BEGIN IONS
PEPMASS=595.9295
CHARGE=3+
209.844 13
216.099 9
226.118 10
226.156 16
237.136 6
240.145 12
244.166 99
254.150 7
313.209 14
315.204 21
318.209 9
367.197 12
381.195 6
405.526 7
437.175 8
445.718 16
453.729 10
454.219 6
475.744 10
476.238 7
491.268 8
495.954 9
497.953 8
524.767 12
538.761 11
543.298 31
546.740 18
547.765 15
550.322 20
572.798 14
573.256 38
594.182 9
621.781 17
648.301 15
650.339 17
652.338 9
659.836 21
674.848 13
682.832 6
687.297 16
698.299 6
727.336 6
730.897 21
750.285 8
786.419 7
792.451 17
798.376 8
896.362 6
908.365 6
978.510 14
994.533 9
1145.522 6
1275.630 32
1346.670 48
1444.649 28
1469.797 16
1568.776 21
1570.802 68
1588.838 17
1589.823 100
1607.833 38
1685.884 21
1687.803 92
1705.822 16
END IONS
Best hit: RRPS[Phospho]ALEADS[Phospho]PMAPK
Conf.: 99%
Mods: phosphorylation on S4 and phosphorylation on S10
Intensity explained: 32%
Backbone bonds with an ion: 7 of 14
Protein match: Kinesin-like protein KIF18B (KIF18B, Q86Y91)
Position in protein: 630-644
Species: Homo sapiens
Observed mass: 1784.767 Da
Stretches of unproven order: P3-A5, A8-S10, P11-M12, P14-K15
Identified fragments: 244.166 y2, 573.256 b10-H3PO4²⁺, 543.298 y5, 1444.649 b13-H3PO4, 315.204 y3, 550.322 b5-H3PO4, 792.451 b7-H3PO4, 621.781 b11-H3PO4²⁺, 226.156 y2-H2O, 445.718 b7²⁺, 648.301 b5, 978.510 b9-H3PO4, 313.209 b2, 240.145 b4-H3PO4²⁺, 798.376 y8-H3PO4, 1145.522 b10-H3PO4, 381.195 b6²⁺, 896.362 y8

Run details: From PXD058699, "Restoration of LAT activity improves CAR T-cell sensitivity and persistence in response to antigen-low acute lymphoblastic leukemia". Sample source (organism): Homo sapiens. Proteolysis was carried out with trypsin. The mass spectrometer used for acquisition was Q Exactive HF-X. The peak lists were processed by MaxQuant, which moves fragments of known charge to their 1+ m/z.